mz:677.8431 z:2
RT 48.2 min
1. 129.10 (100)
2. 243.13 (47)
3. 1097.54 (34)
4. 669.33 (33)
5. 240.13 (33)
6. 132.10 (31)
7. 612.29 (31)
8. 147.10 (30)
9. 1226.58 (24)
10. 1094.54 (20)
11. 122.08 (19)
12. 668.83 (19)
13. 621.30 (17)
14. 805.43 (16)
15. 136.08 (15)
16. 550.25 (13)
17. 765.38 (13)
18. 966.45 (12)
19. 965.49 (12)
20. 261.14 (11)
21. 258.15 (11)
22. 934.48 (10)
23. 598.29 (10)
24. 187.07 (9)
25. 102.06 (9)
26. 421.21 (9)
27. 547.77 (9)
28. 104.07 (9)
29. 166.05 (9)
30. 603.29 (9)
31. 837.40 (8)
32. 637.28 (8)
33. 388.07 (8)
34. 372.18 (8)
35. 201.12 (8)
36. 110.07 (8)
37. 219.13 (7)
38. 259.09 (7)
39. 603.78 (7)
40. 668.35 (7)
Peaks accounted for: 132.10 -> y1 +L | 261.14 -> y2 +E | 805.43 -> y7 | 934.48 -> y8 +E | 1097.54 -> y9 +Y | 1226.58 -> y10 +E | 258.15 -> b2 +KE | 421.21 -> b3 +Y | 550.25 -> b4 +E | 637.28 -> b5 +S | 765.38 -> b6 +K | 965.49 -> b8 +SL | 1094.54 -> b9 +E | 547.77 -> b9^2 | 612.29 -> b10^2 +E | 243.13 -> y2-18 | 372.18 -> y3-18 | 240.13 -> b2-18 | 603.29 -> b10-18^2 | 603.78 -> b10-17^2 | 668.83 -> p-18^2 | 669.33 -> p-17^2 | 201.12 -> int. SL | 259.09 -> int. EE | 102.06 -> E immonium | 136.08 -> Y immonium
Proposed peptides:
1) KEYESKSLEEL (secure, 99%)
Mods: none | Theoretical neutral mass: 1353.6664 Da | Mass error: +3.9 ppm | Intensity explained: 64% | Cleavages seen: 9 of 10 | Protein match: Nuclear pore complex protein Nup98-Nup96 (NUP98, P52948) | Protein positions: 193-203 | Taxon: Homo sapiens | Stretches of unproven order: S7-L8

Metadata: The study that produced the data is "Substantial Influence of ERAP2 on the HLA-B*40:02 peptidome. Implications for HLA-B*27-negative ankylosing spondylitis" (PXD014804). Material from Homo sapiens was analysed. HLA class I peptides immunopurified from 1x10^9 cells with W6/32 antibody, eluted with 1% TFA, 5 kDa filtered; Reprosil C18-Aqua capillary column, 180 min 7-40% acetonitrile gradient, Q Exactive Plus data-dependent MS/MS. Sample details: strain: HMy2.C1R transfected with HLA-B*40:02; material: B lymphoblastoid cells; extract: HLA class I-bound peptides (W6/32 immunoaffinity, acid elution). The experiment did not involve protease digestion of the sample. Frag. method: HCD.